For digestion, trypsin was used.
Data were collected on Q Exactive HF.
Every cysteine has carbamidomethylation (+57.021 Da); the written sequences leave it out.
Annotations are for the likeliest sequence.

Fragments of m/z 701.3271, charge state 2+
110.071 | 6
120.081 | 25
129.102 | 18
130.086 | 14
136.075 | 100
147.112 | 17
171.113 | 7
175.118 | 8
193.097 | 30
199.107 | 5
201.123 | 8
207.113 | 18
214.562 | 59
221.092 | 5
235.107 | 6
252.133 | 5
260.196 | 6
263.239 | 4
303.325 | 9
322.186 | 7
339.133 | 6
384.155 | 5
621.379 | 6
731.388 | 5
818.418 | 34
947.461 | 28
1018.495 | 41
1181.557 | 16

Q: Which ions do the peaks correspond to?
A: y1 +R (175.118); y2 +F (322.186); y5 +YFV (731.388); y6 +S (818.418); y7 +E (947.461); y8 +A (1018.495); y9 +Y (1181.557); b2 +GY (221.092); b3 +Y (384.155); a2 (193.097); int YA-CO (207.113); int YA (235.107); imm. F (120.081); imm. Y (136.075)

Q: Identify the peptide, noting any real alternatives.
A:
1) GYYAESYFVFR (99%)

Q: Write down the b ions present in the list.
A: b2 and b3.

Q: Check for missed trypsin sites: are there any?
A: Missed cleavages: none.

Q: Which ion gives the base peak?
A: m/z 136.075: imm. Y, the immonium ion of tyrosine.